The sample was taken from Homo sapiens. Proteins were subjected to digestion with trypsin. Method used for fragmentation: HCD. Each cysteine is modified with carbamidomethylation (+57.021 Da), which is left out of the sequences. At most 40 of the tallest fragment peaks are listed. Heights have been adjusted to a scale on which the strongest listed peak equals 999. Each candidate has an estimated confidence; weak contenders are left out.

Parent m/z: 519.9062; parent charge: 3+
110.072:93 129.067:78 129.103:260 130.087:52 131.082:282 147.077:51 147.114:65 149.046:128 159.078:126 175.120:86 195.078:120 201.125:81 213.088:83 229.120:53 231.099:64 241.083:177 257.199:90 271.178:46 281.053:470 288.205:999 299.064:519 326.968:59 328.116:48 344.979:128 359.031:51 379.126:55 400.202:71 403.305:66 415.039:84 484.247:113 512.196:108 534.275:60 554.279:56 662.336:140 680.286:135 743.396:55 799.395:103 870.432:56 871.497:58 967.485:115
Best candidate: EESSGTPAHQMN(+0.98)LR
Estimated probability: 0.99
Runners-up: nothing close
Elemental formula: C62H100N20O25S
Theoretical neutral mass: 1556.6889 Da
Mass error: +5.0 ppm
Explained intensity: 55%
Neutral mass: 1556.697 Da
Peak annotations:
175.120 → y1
288.205 → y2
534.275 → y4
662.336 → y5
799.395 → y6
400.202 → y6^2
870.432 → y7
967.485 → y8
484.247 → y8^2
271.178 → y2-NH3
554.279 → y10-H2O^2
241.083 → b2-H2O
328.116 → b3-H2O
231.099 → a2
131.082 → GT-CO internal
159.078 → GT internal
201.125 → N(+0.98)L-CO internal
229.120 → N(+0.98)L internal
512.196 → HQMN(+0.98) internal
680.286 → PAHQMN(+0.98) internal
110.072 → immonium H